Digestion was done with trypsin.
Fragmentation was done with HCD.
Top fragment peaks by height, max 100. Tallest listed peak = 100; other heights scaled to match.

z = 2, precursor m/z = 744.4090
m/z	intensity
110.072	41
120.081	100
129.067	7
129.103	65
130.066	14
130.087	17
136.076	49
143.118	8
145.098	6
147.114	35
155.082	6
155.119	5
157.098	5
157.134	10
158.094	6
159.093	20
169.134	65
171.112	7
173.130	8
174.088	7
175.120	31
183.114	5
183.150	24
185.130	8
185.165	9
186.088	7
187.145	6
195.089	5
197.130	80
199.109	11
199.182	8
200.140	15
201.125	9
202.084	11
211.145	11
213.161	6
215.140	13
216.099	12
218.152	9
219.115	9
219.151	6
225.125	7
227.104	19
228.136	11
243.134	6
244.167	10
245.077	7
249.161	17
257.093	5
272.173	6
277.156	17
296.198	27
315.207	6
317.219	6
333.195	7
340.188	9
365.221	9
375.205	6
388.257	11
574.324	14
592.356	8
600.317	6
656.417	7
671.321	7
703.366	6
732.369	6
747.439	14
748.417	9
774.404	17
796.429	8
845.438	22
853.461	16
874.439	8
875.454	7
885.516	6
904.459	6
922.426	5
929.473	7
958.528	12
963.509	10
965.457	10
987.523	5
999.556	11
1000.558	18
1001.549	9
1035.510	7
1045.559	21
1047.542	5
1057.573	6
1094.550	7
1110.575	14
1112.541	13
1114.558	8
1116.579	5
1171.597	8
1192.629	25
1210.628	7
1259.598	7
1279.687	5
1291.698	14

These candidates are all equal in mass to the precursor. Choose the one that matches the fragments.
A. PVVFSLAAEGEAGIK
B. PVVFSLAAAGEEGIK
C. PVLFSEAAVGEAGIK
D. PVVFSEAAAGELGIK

Candidate A, PVVFSLAAEGEAGIK.

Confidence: 0.99
Ions assigned: 120.081 [imm. F], 129.103 [y1-18], 130.087 [y1-17], 147.114 [y1], 169.134 [a2], 197.130 [b2], 296.198 [b3], 317.219 [y3], 388.257 [y4], 574.324 [y6], 703.366 [y7], 774.404 [y8], 845.438 [y9], 958.528 [y10], 1045.559 [y11], 1171.597 [b12], 1192.629 [y12], 1210.628 [b13-18], 1291.698 [y13]